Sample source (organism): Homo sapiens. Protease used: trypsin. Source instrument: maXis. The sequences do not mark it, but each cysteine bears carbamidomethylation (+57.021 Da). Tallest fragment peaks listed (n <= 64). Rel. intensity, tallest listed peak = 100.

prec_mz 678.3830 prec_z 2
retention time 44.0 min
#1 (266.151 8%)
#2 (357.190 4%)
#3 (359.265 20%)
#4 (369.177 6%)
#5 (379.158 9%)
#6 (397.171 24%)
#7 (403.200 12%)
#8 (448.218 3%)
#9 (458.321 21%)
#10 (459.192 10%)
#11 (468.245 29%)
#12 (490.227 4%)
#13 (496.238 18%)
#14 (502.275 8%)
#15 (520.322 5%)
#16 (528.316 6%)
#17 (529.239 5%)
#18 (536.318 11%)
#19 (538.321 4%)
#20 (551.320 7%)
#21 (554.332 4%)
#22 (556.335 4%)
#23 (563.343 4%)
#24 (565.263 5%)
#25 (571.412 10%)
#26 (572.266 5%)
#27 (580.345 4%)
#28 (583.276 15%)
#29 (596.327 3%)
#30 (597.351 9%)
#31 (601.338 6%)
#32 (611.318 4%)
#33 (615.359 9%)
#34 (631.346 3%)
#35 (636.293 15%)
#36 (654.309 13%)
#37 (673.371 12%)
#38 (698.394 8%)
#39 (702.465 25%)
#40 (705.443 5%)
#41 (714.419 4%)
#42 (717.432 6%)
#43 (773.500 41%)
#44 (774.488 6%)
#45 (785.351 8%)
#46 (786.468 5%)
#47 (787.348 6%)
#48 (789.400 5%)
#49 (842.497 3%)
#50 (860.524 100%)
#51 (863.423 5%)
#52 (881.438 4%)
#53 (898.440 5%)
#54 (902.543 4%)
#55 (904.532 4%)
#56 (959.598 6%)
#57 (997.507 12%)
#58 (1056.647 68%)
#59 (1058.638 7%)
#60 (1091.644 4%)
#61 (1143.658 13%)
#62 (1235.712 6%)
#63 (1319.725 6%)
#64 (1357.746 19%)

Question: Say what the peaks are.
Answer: 359.265 -> y3 +LVK; 571.412 -> y5 +LV; 702.465 -> y6 +M; 773.500 -> y7 +A; 860.524 -> y8 +S; 959.598 -> y9 +V; 1056.647 -> y10 +P; 1143.658 -> y11 +S; 397.171 -> b4; 496.238 -> b5 +V; 583.276 -> b6 +S; 654.309 -> b7 +A; 785.351 -> b8 +M; 898.440 -> b9 +L; 997.507 -> b10 +V; 520.322 -> y10-NH3^2; 563.343 -> y11-H2O^2; 379.158 -> b4-H2O; 565.263 -> b6-H2O; 636.293 -> b7-H2O; 369.177 -> a4; 468.245 -> a5; 403.200 -> internal SAML

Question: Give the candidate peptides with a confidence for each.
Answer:
1. [-17.0265]-QTSPVSAMLVLVK (0.99)

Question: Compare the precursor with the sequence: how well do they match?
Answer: Expected m/z 678.3838; deviation -1.2 ppm.

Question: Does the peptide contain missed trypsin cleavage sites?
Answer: No.